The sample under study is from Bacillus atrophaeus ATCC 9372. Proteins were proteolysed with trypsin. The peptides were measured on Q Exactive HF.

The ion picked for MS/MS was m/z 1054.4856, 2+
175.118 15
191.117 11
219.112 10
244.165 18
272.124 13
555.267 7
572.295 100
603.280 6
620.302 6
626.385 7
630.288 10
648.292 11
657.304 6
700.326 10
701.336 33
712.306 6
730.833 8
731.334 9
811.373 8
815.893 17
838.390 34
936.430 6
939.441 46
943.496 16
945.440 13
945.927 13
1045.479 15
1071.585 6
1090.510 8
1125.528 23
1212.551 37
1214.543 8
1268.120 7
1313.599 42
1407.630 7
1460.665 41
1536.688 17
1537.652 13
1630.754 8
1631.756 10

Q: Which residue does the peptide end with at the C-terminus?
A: R, arginine.

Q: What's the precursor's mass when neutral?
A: 2106.957 Da, where the mass equals 2 times (m/z − 1.00728).

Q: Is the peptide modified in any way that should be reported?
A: Negative.

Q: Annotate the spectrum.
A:
175.118  y1
191.117  a2
219.112  b2
555.267  y4-NH3
572.295  y4
620.302  a7
630.288  b7-H2O
648.292  b7
657.304  y10^2+
701.336  y5
730.833  y11^2+
731.334  y11^2+ isotope
815.893  y13^2+
838.390  y6
936.430  y16-H2O^2+
939.441  y7
945.440  y16^2+
1045.479  p-H2O^2+
1125.528  y8
1212.551  y9
1313.599  y10
1407.630  b13
1460.665  y11
1536.688  b14
1630.754  y13
1631.756  y13 isotope

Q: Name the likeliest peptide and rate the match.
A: AFSGDGLFTSWTHEPNWR
ID confidence: almost certain, 99%
Close rivals: nothing close

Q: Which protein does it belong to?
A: Bifunctional cytochrome P450/NADPH--P450 reductase (BATR1942_01195, A0ABN3Z921), residues 82 to 99.

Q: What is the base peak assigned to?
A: For m/z 572.295, the assignment is y4: the last 4 residues (PNWR), charge 1+.